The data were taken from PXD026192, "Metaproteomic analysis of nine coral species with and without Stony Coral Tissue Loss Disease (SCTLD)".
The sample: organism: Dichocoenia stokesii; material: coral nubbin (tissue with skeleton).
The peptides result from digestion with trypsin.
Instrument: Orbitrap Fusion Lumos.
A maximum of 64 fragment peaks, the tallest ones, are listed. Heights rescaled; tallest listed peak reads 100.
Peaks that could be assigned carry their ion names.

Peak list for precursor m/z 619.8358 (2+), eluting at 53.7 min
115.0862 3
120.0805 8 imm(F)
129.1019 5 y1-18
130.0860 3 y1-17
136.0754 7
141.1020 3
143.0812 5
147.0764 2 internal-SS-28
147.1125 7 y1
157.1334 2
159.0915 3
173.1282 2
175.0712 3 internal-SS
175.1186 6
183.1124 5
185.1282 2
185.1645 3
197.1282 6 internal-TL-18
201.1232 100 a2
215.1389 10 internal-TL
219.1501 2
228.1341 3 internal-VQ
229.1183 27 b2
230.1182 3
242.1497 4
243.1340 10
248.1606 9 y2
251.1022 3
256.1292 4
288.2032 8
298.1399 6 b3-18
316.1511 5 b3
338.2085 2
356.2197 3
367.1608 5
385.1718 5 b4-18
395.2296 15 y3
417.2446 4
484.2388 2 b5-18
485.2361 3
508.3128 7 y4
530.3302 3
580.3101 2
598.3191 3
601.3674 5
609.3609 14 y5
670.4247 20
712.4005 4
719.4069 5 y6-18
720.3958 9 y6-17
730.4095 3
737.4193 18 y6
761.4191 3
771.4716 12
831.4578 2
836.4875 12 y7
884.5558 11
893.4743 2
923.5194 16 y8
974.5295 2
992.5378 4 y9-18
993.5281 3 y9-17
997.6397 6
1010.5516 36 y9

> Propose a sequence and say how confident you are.
#1 DLSSVQTLFTK (very strong)
Probable second peptide in the scan: ELLLTPVVISR (2+, m/z 620.39): y1 175.1186, b2 243.1340, b3 356.2197, y6 670.4247, y7 771.4716, y8 884.5558, y9 997.6397